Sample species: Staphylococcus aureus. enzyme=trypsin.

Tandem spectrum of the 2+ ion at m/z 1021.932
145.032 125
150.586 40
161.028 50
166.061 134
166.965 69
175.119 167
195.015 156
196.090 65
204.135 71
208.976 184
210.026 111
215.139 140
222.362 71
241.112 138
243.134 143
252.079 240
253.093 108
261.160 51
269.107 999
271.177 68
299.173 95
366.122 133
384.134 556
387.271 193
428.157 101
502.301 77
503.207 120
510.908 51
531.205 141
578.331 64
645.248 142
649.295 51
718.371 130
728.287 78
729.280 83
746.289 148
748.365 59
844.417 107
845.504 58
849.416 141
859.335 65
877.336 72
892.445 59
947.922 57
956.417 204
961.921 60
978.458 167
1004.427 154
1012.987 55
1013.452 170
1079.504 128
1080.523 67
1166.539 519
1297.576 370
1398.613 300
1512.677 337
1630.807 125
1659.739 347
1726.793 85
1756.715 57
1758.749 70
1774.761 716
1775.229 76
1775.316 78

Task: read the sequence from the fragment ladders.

Precursor record: m/z 1021.932 | charge 2+ | neutral mass 2041.849 Da.

y ions in order from the C-terminus, measured from water plus a proton (19.018):
y1 175.119: +156.101 = R
y3 387.271: +212.152 = a gap consistent with L/I + V
y4 502.301: +115.030 = D
y6 718.371: +216.070 = a gap consistent with D + T, or E + S
y7 849.416: +131.045 = M
y8 978.458: +129.042 = E
y9 1079.504: +101.046 = T
y10 1166.539: +87.035 = S
y11 1297.576: +131.037 = M
y12 1398.613: +101.037 = T
y14 1659.739: +261.126 = a gap consistent with F + N
y15 1774.761: +115.022 = D
Beyond the last y ion, up to the whole peptide (MH+): 268.10 = a gap consistent with H + M

b ladder (N-terminus first), start = proton (1.007):
b2 269.107: +268.100 = a gap consistent with H + M
b3 384.134: +115.027 = D
b4 531.205: +147.071 = F
b5 645.248: +114.043 = N
b6 746.289: +101.041 = T
b7 877.336: +131.047 = M

These steps get as far as [268.100]DFNTMSTEM[216.070]D[212.152]R, leaving the gaps open.

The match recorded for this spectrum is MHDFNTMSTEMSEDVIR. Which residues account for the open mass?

Gap 268.100 -> MH (268.099)
Gap 216.070 -> SE (216.075)
Gap 212.152 -> VI (212.152)
The peptide's calculated mass is 2041.854 Da.

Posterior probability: 99%
Fragment assignments: 175.119 [y1], 241.112 [a2], 253.093 [HD internal], 269.107 [b2], 271.177 [y2-NH3], 366.122 [b3-H2O], 384.134 [b3], 387.271 [y3], 502.301 [y4], 503.207 [a4], 531.205 [b4], 645.248 [b5], 649.295 [y11++], 718.371 [y6], 728.287 [b6-H2O], 746.289 [b6], 849.416 [y7], 859.335 [b7-H2O], 877.336 [b7], 956.417 [y16++], 978.458 [y8], 1079.504 [y9], 1166.539 [y10], 1297.576 [y11], 1398.613 [y12], 1512.677 [y13], 1659.739 [y14], 1774.761 [y15]